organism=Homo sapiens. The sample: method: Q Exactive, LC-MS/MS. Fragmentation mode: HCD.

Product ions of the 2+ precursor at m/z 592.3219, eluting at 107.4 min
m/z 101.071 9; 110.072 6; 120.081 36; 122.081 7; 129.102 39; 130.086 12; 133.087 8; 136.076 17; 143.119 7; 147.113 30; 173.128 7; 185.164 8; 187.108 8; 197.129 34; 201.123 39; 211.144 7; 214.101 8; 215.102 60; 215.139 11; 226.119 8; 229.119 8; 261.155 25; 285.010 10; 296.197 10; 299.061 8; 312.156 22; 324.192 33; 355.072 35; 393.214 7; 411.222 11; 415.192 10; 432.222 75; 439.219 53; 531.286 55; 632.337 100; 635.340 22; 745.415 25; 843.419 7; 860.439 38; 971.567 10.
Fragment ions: y1+ +K (147.113) | y2+ +N (261.155) | y4+ +GN (432.222) | y5+ +V (531.286) | y6+ +T (632.337) | y7+ +L (745.415) | y8+ +D (860.439) | b3+ +(pyro)-QIV (324.192) | b4+ +D (439.219) | y1-H2O+ (129.102) | y1-NH3+ (130.086) | y4-NH3+ (415.192) | y8-NH3+ (843.419) | b6-H2O+ (635.340) | a2+ (197.129) | a3+ (296.197) | a4+ (411.222) | int TV-CO (173.128) | int VD-CO (187.108) | int TV (201.123) | int VD (215.102) | int LT (215.139) | int DL (229.119) | imm(Q) (101.071)
ID: (pyro)-QIVDLTVGNNK
Certainty: 99%
Modified residues: cyclisation to pyroglutamate on the N-terminus | Monoisotopic mass: 1182.6245 Da | Bonds covered: 7 of 10 | Source protein: Keratin, type I cytoskeletal 9 (KRT9, P35527) | Residues: 214-224